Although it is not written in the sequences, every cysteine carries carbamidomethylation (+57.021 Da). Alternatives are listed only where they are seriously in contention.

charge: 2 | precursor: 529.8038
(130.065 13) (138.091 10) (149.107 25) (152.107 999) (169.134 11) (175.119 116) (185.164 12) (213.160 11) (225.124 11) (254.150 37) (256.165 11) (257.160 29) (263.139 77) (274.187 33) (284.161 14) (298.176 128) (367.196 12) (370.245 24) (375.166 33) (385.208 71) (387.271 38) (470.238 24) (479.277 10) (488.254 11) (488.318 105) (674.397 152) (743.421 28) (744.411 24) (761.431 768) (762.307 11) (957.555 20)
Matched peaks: 175.12 y1; 274.19 y2; 387.27 y3; 488.32 y4; 674.40 y5; 761.43 y6; 957.56 y7; 479.28 y7²⁺; 298.18 b2; 385.21 b3; 257.16 y2-NH3; 370.25 y3-NH3; 743.42 y6-H2O; 744.41 y6-NH3; 367.20 b3-H2O; 185.16 int(LV-CO); 213.16 int(LV); 256.17 int(K[Crotonyl]S-CO); 284.16 int(K[Crotonyl]S); 375.17 int(SWT); 470.24 int(K[Crotonyl]SW); 488.25 int(SWTL)
Best match: TK[Crotonyl]SWTLVR
Reliability: 0.99
Modified residues: crotonylation on K2 | Molecular formula: C49H79N13O13 | Explained intensity: 58% | Bond coverage: 7 of 7 | From protein: Small ribosomal subunit protein uS17 (rpsQ, P0AG65) | Residues: 70-77 | Order taken from the database: none

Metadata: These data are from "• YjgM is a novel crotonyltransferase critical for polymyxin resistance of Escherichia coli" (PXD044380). The origin of the sample is Escherichia coli. Conditions of this sample: material: whole-cell protein; genotype: wild type; extract: crotonyl-lysine peptide enrichment. Proteins were cut into peptides with trypsin. Instrument: Q Exactive; fragmentation: HCD.